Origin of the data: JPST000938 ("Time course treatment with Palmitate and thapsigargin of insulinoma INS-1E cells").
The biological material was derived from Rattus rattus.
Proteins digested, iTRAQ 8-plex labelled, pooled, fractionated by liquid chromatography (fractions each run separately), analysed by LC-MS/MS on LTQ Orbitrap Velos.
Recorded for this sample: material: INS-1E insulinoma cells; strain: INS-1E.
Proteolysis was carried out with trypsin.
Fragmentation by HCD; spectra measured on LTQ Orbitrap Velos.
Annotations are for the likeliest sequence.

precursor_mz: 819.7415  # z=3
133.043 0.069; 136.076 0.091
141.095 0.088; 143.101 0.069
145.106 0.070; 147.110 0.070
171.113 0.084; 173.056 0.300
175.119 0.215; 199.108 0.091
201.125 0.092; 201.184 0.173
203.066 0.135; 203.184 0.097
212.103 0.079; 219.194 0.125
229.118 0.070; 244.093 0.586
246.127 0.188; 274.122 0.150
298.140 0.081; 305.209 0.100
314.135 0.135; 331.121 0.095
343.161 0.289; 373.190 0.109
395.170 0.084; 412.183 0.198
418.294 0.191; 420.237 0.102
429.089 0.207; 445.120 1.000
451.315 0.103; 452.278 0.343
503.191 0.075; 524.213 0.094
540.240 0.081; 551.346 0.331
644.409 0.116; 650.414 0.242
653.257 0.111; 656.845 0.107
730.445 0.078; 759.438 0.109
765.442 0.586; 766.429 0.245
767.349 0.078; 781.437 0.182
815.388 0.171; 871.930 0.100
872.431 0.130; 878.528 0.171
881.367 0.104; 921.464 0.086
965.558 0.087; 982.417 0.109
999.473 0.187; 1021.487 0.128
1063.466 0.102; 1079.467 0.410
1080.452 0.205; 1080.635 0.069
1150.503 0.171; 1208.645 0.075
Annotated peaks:
m/z 765.442: b4
m/z 1079.467: y9
m/z 452.278: b1
m/z 551.346: b2
m/z 343.161: DQV internal
m/z 650.414: b3
m/z 175.119: y1
m/z 1150.503: y10
m/z 878.528: b5
m/z 314.135: PTD internal
m/z 653.257: y5
m/z 982.417: y8
m/z 881.367: y7
m/z 305.209: cleaved tag
m/z 331.121: SDQ internal
m/z 524.213: y4
m/z 965.558: b6
m/z 395.170: y3
m/z 540.240: y9²⁺
m/z 1208.645: b8
Rank 1: [iTRAQ8plex]-FVVDLSDQVAPTDIEEGM[Dioxidation]R
Probability correct: 0.90
Molecular formula: C98[13C]7H169N26[15N]O38S; Precursor mass error: -0.9 ppm; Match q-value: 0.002; Protein match: 26S proteasome regulatory subunit 7 (Psmc2, Q63347); Position in protein: 121-139; Precursor neutral mass: 2456.203 Da; Stretches of unproven order: D7-Q8, D13-I14, G17-M18